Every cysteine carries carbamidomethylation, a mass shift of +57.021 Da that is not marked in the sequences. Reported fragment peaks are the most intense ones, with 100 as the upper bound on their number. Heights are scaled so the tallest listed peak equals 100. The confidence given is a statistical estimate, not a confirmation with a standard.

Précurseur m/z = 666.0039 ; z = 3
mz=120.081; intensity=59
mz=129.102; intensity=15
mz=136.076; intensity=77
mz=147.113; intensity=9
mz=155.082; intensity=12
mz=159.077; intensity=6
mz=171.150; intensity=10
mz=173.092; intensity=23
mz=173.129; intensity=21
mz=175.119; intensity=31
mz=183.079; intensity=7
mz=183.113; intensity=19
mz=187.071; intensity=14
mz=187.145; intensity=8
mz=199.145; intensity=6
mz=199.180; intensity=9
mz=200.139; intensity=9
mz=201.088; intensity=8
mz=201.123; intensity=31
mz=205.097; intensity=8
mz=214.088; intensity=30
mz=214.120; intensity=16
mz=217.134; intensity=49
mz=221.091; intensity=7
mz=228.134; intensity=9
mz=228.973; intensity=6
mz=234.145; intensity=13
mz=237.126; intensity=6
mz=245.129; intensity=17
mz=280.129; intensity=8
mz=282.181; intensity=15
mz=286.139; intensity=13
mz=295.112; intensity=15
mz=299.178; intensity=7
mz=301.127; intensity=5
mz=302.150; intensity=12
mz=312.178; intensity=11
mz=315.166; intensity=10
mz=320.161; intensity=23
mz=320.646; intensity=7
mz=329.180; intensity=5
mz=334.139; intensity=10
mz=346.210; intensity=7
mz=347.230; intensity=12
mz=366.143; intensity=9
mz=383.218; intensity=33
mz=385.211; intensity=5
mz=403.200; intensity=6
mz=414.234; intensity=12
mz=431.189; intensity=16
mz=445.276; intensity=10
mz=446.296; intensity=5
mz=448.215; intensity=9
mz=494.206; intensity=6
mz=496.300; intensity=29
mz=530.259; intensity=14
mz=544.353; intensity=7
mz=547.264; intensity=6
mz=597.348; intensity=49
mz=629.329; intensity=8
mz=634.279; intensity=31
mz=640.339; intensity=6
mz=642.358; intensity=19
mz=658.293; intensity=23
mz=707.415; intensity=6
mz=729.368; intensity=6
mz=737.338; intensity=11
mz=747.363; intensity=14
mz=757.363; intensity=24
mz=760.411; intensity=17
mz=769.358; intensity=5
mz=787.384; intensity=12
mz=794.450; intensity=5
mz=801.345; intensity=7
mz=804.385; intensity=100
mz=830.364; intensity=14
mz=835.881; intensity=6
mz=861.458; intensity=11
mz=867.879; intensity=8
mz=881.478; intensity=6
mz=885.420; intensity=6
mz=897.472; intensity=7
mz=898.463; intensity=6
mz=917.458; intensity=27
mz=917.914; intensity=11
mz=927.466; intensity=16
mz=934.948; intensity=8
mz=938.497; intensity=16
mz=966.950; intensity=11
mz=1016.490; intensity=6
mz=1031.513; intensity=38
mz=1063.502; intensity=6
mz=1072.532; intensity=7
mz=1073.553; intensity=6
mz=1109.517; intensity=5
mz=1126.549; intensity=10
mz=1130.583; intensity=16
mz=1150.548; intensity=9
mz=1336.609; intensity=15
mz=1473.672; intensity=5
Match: HYQTQVLGM[Oxidation]GASYVVQAK
How sure: 99%
Chemical formula: C88H138N24O27S
Precursor mass error: +0.7 ppm
Intensity explained: 19%
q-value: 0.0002
Precursor neutral mass: 1994.990 Da
Fragment ions: 136.076 = immonium Y; 201.123 = y2-NH3+; 757.363 = b6+; 658.293 = b5+; 927.466 = b8+; 129.102 = y1-H2O+; 1126.549 = y11+; 445.276 = y4+; 147.113 = y1+; 200.139 = y2-H2O+; 346.210 = y3+; 320.646 = b5-H2O++; 544.353 = y5+; 707.415 = y6+; 729.368 = a6+; 1109.517 = y11-NH3+; 794.450 = y7+; 301.127 = b2+; 329.180 = y3-NH3+
Probable second peptide in the scan: EAPFGEVVVNM[Oxidation]HGESSDTYTLAHR (4+), giving 175.119 = y1+; 201.088 = b2+; 312.178 = y2+; 383.218 = y3+; 496.300 = y4+; 597.348 = y5+; 760.411 = y6+; 861.458 = y7+; 1150.548 = y10+; 1336.609 = y12+; 1473.672 = y13+

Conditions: Protein cleavage by trypsin. Fragmentation was carried out by HCD, with Orbitrap Exploris 480 as the instrument.